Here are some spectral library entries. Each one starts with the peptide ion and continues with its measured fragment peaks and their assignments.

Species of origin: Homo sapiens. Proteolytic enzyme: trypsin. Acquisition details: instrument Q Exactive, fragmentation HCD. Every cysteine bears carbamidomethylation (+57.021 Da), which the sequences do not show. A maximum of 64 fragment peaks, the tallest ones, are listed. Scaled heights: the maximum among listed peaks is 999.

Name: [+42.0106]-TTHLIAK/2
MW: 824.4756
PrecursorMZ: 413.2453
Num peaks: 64
110.0718 747 imm H
112.1126 121
116.0710 429 a(1)
120.0811 203
125.0713 93
129.1026 999 y(1)-H2O
130.0866 786 y(1)-NH3
136.0762 221
147.1131 816 y(1)
154.0862 63
155.0816 265
158.0927 95
165.0661 119
171.1127 77
173.0920 89
175.1192 942
181.0972 236
183.0768 284
199.1081 339
199.1807 86 int(LI-CO)
200.1400 134 y(2)-H2O
201.0871 79
209.0920 146
211.1807 388
217.1186 170 a(2)
218.1502 566 y(2)
223.1558 227 int(HL-CO)
227.1029 378 b(2)-H2O
227.1757 99 int(LI)
239.1143 178 int(TH)
239.1757 217
244.1658 55
245.1124 68 b(2)
251.1504 508 int(HL)
291.1924 397 y(5)^2
294.1202 53
297.1930 87
320.1351 164
330.6954 89
331.2337 428 y(3)
338.1457 238
341.7172 277 y(6)^2
346.1529 145
346.2235 273
352.1980 215 int(THL)
352.2359 59
364.1625 371 b(3)-H2O
364.2335 304 int(HLI)
373.2214 58
382.1733 166 b(3)
382.2276 182
391.2330 157
396.2613 137
404.2393 107 precursor-H2O^2
433.2194 117
435.2719 185 int(HLIA)
444.3189 395 y(4)
451.2312 211
477.2458 254 b(4)-H2O
495.2573 177 b(4)
563.3696 75
564.3124 62
581.3779 800 y(5)
682.4268 135 y(6)
Confidence: 90%